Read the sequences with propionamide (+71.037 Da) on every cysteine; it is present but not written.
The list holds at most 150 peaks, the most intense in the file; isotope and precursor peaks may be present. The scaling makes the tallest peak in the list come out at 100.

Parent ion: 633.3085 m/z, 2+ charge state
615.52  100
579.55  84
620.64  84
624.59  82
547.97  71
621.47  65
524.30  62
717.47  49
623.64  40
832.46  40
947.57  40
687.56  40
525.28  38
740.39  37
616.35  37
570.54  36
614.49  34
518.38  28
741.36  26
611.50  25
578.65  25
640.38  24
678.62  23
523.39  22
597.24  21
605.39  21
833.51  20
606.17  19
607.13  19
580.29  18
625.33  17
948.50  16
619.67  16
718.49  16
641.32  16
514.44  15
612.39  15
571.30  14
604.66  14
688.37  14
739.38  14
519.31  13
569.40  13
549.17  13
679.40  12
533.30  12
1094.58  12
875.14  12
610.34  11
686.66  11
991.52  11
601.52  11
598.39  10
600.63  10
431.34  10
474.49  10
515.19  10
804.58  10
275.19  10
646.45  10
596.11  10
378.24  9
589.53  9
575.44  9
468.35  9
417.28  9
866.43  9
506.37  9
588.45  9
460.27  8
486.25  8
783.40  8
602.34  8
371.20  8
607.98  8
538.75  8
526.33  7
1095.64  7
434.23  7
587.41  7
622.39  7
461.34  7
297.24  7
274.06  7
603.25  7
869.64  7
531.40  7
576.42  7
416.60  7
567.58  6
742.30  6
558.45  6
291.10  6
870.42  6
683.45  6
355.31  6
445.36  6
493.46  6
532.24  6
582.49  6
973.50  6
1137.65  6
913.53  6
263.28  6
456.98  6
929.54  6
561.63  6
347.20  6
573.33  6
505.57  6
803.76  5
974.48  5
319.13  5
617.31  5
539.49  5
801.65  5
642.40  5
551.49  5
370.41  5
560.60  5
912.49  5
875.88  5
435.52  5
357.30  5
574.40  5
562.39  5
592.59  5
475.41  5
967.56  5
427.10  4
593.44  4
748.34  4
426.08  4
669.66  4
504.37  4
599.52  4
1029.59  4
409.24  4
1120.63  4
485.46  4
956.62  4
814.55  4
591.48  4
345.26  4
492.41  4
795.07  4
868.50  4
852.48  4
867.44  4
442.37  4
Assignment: GNFDDAQSGVKK
Reliability: 0.99
Precursor mass error: -1.8 ppm
Explained intensity: 22%
Bonds covered: 8 of 11
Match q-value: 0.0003
Protein match: Threonine synthase (thrC, Q185Q9)
Location: 192-203
Annotation: 275.19 = y(2) | 291.10 = a(3) | 319.13 = b(3) | 357.30 = y(3)-NH3 | 431.34 = y(4) | 434.23 = b(4) | 474.49 = y(9)++ | 518.38 = y(5) | 547.97 = y(10)++ | 624.59 = precursor-H2O++ | 646.45 = y(6) | 717.47 = y(7) | 718.49 = y(7) isotope | 748.34 = b(7) | 814.55 = y(8)-H2O | 832.46 = y(8) | 833.51 = y(8) isotope | 929.54 = y(9)-H2O | 947.57 = y(9) | 948.50 = y(9) isotope | 973.50 = b(10)-H2O | 991.52 = b(10) | 1094.58 = y(10) | 1095.64 = y(10) isotope

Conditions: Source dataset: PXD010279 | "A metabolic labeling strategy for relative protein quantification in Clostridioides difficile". The sample material stems from Clostridioides difficile 630. Conditions of this sample: strain: 630Δerm; material: cells; extract: cytosolic protein fraction; medium: brain heart infusion (BHI) complex medium; time: late exponential phase; internal standard: 15N-labelled cells grown on 15N-CDCM. Proteins were proteolysed with trypsin. Mass spectrometer: LTQ Orbitrap Velos. Fragmentation method: CID. Fragment masses are of low resolution, good to about 0.5 m/z.